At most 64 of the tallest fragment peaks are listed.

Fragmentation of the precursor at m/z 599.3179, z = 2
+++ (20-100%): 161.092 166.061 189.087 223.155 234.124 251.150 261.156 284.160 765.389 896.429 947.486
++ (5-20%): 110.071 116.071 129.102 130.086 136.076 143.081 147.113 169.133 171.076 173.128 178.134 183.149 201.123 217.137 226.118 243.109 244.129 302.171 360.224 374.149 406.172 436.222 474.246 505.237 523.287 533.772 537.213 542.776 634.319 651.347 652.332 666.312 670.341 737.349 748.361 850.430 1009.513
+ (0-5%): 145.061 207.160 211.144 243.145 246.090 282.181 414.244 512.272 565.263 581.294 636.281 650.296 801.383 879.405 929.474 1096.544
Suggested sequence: IHPLATESAMK, very high, 99%
Mods: none; Molecular formula: C52H88N14O16S; Calculated monoisotopic mass: 1196.6223 Da; Precursor error: -0.9 ppm; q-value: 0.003; Organism: Phaffia rhodozyma; Neutral mass: 1196.621 Da
Identified fragments:
imm H	110.071
y1-H2O	129.102
y1-NH3	130.086
y1	147.113
a2	223.155
b2	251.150
int(PLA)	282.181
y4	436.222
y9^2	474.246
int(PLATE)	512.272
y10-H2O^2	533.772
y10^2	542.776
y5	565.263
y6	666.312
y7	737.349
y8	850.430
y9-H2O	929.474
y9	947.486

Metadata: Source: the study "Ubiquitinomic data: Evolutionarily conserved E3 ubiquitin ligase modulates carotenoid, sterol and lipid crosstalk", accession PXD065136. The sample originates from Phaffia rhodozyma. Enzyme: trypsin. Instrument used: Q Exactive HF-X. Fragmentation used: HCD.